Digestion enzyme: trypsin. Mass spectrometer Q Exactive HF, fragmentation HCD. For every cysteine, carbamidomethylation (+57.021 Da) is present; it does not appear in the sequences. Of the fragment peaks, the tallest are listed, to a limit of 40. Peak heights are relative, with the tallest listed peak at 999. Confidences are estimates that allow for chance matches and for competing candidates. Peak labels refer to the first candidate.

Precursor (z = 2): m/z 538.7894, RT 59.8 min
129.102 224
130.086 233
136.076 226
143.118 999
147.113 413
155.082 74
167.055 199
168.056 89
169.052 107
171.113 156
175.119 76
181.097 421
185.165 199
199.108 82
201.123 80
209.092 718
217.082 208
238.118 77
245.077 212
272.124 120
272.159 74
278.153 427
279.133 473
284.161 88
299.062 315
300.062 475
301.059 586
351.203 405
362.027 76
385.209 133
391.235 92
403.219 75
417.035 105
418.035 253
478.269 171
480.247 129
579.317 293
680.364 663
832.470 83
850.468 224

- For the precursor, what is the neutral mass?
  1075.564 Da, found by subtracting 1.00728 from the m/z and multiplying the difference by 2.

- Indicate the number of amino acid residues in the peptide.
  10 residues long.

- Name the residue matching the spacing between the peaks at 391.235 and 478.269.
  The match is serine (S): gap 87.034, residue mass 87.032.

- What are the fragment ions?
    147.113 y1+ +K
  278.153 y2+ +M
  391.235 y3+ +I
  478.269 y4+ +S
  579.317 y5+ +T
  680.364 y6+ +T
  850.468 y8+ +GL
  129.102 y1-H2O+
  130.086 y1-NH3+
  209.092 b2-H2O+
  480.247 b5-H2O+
  199.108 a2+
  272.159 int(GLT)
  403.219 int(LTTS)

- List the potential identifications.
  EPGLTTSIMK - 99%